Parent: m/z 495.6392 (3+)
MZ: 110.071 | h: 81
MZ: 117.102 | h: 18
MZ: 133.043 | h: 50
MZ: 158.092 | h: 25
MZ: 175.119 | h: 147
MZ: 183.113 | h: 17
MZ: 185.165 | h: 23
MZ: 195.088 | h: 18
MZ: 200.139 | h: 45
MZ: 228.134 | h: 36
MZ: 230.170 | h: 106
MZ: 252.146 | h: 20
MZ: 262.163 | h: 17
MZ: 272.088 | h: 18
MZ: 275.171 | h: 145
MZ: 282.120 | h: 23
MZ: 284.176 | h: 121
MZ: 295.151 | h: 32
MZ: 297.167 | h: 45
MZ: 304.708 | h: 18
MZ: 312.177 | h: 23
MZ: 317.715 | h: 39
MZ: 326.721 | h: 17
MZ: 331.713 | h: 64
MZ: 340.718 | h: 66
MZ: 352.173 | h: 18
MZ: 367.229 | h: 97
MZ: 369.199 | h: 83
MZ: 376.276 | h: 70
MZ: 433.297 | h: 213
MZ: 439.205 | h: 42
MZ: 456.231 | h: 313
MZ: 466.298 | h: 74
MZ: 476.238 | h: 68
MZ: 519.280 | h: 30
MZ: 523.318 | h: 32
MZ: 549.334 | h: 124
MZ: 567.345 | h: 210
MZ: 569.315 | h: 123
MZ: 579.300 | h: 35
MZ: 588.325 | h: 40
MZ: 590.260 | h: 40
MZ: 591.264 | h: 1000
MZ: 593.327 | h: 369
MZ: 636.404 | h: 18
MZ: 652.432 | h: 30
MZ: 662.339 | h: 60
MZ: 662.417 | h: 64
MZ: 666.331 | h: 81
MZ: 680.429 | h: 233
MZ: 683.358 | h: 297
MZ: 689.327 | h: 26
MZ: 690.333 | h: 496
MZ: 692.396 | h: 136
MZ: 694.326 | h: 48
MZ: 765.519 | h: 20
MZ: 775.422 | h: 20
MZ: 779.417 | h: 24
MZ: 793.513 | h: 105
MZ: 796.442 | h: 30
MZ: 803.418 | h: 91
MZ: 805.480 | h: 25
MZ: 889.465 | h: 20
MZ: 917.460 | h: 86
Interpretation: [+229.1629]-HVTLLVC[+57.0215]GK[+229.1629]
Est. probability: 0.99
PTMs: a TMT 6/10/11-plex tag on the N-terminus, carbamidomethylation on C7 and a TMT 6/10/11-plex tag on K9
Chemical formula: C61[13C]8H119N15[15N]2O16S
Explained intensity: 40%
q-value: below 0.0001
Precursor neutral mass: 1483.896 Da
Annotated peaks: 593.33 y3, 680.43 b4, 433.30 y2, 567.35 b3, 275.17 b3-18^2, 692.40 y4, 549.33 b3-18, 284.18 b3^2, 230.17 whole tag, 793.51 b5, 367.23 b1, 110.07 immonium H, 466.30 b2, 376.28 y1, 340.72 b4^2, 331.71 b4-18^2, 662.42 b4-18, 133.04 immonium C(cam), 297.17 y3^2, 652.43 a4, 805.48 y5, 765.52 a5
Probable second peptide in the scan: [+229.1629]-MDDVINISGHR, 3+, precursor 495.93. Ions: 175.12 y1, 312.18 y2, 369.20 y3, 456.23 y4, 476.24 b2, 569.32 y5, 591.26 b3, 683.36 y6, 690.33 b4, 796.44 y7, 803.42 b5, 917.46 b6

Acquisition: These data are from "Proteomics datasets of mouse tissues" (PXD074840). Material from Mus musculus was analysed. Recorded for this sample: strain: C57BL/6N; sex: male and female mixed in TMT set. Proteolytic enzyme: trypsin. Run on Orbitrap Exploris 240, fragmented with HCD.